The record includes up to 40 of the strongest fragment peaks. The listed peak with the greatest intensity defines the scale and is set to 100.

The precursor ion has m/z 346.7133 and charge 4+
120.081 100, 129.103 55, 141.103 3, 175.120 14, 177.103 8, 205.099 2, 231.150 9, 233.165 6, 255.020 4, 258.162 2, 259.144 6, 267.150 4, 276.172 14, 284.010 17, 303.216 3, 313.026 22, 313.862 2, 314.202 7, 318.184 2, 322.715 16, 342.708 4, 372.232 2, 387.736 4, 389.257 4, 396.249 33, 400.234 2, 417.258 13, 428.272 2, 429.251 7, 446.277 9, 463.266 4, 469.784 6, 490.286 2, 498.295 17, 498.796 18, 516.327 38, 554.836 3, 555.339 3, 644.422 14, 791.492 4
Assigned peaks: 175.12 [y1], 303.22 [y2], 417.26 [y3], 516.33 [y4], 644.42 [y5], 322.72 [y5++], 791.49 [y6], 396.25 [y6++], 469.78 [y7++], 498.30 [y8++], 554.84 [y9++], 276.17 [b2], 389.26 [b3], 446.28 [b4], 400.23 [y3-NH3], 314.20 [y5-NH3++], 387.74 [y6-NH3++], 258.16 [b2-H2O], 259.14 [b2-NH3], 372.23 [b3-NH3], 428.27 [b4-H2O], 429.25 [b4-NH3], 177.10 [int(GF-CO)], 205.10 [int(GF)], 318.18 [int(FLG)], 120.08 [immonium F], 498.80 [y8++ isotope], 555.34 [y9++ isotope]
Call: KFLGFFKVNKR
Conf.: high
Modified residues: none; Monoisotopic mass: 1382.8187 Da; Mass error: +3.9 ppm; Bonds covered: 9 of 10; Species: Homo sapiens; Observed mass: 1382.824 Da; Stretches of unproven order: K1-F2

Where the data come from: Sample from Homo sapiens. enzyme=trypsin. Dissociation method: HCD.